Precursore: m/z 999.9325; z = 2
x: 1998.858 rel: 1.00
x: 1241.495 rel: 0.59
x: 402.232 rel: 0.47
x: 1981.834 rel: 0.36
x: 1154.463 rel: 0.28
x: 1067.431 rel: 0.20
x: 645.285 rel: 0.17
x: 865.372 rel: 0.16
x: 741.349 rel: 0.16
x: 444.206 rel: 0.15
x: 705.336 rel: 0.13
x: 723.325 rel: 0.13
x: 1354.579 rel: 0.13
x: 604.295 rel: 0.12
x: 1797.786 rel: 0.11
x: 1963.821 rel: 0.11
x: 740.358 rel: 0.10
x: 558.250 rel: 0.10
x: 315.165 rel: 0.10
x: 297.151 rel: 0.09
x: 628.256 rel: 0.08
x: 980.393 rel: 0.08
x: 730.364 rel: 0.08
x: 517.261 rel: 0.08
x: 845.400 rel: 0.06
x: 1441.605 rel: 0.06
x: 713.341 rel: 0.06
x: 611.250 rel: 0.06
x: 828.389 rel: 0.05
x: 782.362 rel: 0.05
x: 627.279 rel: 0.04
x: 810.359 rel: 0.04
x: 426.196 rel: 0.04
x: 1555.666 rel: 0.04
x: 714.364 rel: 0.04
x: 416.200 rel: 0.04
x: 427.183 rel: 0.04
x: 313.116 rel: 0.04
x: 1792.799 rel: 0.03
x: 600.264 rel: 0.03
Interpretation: NSIENSLSSSDC[Carbamidomethyl]TSDPASK
Chance of being right: 0.99
Close rivals: n/a
Modifications: carbamidomethylation on C12; Monoisotopic mass: 1997.8484 Da; Explained intensity: 81%; Protein's organism: Mus musculus; Residues whose order the peaks leave open: N1-S2, P16-K19
Matched peaks: 297.151 is b3-H2O, 315.165 is b3, 402.232 is y4, 426.196 is b4-H2O, 427.183 is b4-NH3, 444.206 is b4, 517.261 is y5, 558.250 is b5, 604.295 is y6, 627.279 is b6-H2O, 628.256 is b6-NH3, 645.285 is b6, 705.336 is y7, 740.358 is b7-H2O, 741.349 is b7-NH3, 828.389 is b8-NH3, 845.400 is b8, 865.372 is y8, 980.393 is y9, 1067.431 is y10, 1154.463 is y11, 1241.495 is y12, 1354.579 is y13, 1441.605 is y14, 1555.666 is y15, 1797.786 is y17, 1998.858 is prec

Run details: Material from Mus musculus was analysed. The sample: material: sperm from caudal epididymis; time: 8 weeks old; multiplexed genotypes: Tmem232 knockout and wild type. Digestion was done with trypsin. Instrument = timsTOF Pro. Fragment peaks have been charge-reduced to 1+ wherever their charge could be determined.